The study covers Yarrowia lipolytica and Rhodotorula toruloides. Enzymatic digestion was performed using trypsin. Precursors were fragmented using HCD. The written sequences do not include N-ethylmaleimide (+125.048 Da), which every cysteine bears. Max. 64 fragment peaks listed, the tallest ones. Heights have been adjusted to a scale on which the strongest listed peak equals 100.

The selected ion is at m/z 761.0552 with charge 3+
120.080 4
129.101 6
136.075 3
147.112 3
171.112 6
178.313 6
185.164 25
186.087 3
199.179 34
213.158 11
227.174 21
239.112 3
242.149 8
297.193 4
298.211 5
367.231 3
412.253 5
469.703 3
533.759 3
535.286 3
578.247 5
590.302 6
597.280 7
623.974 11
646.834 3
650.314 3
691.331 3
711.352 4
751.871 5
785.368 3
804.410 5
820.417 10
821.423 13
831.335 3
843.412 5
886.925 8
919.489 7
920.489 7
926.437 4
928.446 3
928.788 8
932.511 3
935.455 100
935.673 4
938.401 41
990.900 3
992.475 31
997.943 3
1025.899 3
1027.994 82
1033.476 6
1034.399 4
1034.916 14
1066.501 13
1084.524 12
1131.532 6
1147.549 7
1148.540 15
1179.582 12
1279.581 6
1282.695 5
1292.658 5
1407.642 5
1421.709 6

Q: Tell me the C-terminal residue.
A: That is arginine (R).

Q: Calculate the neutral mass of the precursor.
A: Evaluating 3 × (m/z − 1.00728) gives 2280.144 Da.

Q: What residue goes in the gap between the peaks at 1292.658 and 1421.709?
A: The gap equals 129.051 and corresponds to glutamate (E), which has a residue mass of 129.043.

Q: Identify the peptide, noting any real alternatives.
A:
  ILANPSTYEILKPEDFGMSR, probability 99%

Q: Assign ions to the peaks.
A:
y16++: 935.46
y18++: 1027.99
y8: 938.40
a2: 199.18
y17++: 992.48
b2: 227.17
y9: 1066.50
y10: 1179.58
y19++: 1084.52
y15++: 886.93
y5: 597.28
y10++: 590.30
y12: 1421.71
b3: 298.21
b4: 412.25
y14++: 843.41
int. PSTYE: 578.25
y11: 1292.66
immonium F: 120.08
y12++: 711.35
y16-H2O++: 926.44
int. AN: 186.09
immonium Y: 136.08
y11++: 646.83
y8++: 469.70
int. PSTYEI: 691.33
y9++: 533.76

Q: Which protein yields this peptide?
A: homocitrate synthase (AAT19DRAFT_14856, A0A2T0A909, Rhodotorula toruloides), residues 357 to 376 (shared; other genes: 1).

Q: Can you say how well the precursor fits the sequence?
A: Error -1.0 ppm vs. calculated m/z 761.0559.

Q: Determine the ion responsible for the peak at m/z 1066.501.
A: Ion: y9. m/z: 1066.501. Corresponds to the last 9 residues (KPEDFGMSR), charge 1+.